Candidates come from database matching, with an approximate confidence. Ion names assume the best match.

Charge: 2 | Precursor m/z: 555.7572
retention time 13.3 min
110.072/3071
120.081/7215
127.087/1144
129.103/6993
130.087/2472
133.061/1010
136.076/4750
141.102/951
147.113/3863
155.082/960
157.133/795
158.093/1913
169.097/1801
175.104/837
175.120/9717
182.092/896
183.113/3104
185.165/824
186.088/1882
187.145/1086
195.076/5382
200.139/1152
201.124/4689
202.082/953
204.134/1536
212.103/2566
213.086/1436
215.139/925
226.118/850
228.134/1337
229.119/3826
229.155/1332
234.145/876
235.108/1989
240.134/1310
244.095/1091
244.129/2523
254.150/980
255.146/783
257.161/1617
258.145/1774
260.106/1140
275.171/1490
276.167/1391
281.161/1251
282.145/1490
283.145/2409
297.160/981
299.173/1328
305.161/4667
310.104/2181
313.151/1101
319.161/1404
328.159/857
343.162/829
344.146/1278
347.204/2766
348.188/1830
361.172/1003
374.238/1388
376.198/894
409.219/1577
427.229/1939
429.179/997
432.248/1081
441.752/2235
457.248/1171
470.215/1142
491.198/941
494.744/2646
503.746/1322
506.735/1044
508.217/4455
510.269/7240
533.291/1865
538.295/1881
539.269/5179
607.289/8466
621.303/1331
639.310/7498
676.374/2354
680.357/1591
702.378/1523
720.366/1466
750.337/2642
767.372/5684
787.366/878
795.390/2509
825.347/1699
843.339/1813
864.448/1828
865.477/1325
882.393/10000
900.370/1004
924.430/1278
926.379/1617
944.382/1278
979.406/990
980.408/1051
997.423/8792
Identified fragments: 175.12 y(1)+, 276.17 y(2)+, 347.20 y(3)+, 510.27 y(4)+, 639.31 y(5)+, 767.37 y(6)+, 882.39 y(7)+, 997.42 y(8)+, 229.12 b(2)+, 344.15 b(3)+, 158.09 y(1)-NH3+, 621.30 y(5)-H2O+, 750.34 y(6)-NH3+, 979.41 y(8)-H2O+, 201.12 a(2)+, 136.08 imm(Y), 980.41 y(8)-H2O+ M+1
Possible identities:
  LDDQEYATR: firm, 99%
PTMs: none | Matched intensity: 33% | Bonds covered: 8 of 8 | From protein: Collagen alpha-6(VI) chain isoform X1 (LOC100535278, A0AC58H351) | Position in protein: 2525-2533 | Neutral mass: 1109.500 Da | Order not shown by the fragments: none

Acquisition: Biological source: Danio rerio. Recorded for this sample: material: gastrointestinal tract. Cleavage enzyme: trypsin. Peptides were fragmented with HCD and the spectra were recorded on Q Exactive HF.